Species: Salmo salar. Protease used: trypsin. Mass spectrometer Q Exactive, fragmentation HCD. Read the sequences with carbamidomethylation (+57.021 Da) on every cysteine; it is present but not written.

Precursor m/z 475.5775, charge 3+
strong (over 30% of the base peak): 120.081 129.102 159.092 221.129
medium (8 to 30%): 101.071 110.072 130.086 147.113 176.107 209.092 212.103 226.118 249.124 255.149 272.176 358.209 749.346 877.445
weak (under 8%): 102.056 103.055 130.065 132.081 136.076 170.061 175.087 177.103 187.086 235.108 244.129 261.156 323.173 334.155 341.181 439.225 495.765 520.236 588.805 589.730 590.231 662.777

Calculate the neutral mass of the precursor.
Neutral mass: 1423.711 Da; formula: (m/z − 1.00728) × 3.

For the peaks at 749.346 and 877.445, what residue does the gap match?
Observed 128.099, residue mass 128.095, matched to lysine (K).

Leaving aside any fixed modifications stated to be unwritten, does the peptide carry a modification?
No modifications to list.

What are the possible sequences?
TFWIKDFEPNK, probability 99%

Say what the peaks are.
y1 +K at 147.113, y2 +N at 261.156, y3 +P at 358.209, y4²⁺ +E at 244.129, y6 +DF at 749.346, y7 +K at 877.445, y7²⁺ at 439.225, y8²⁺ +I at 495.765, y9²⁺ +W at 588.805, b2 +TF at 249.124, y1-H2O at 129.102, y1-NH3 at 130.086, y3-NH3 at 341.181, a2 at 221.129, int PN at 212.103, int FW at 334.155, immonium E at 102.056, immonium F at 120.081, immonium W at 159.092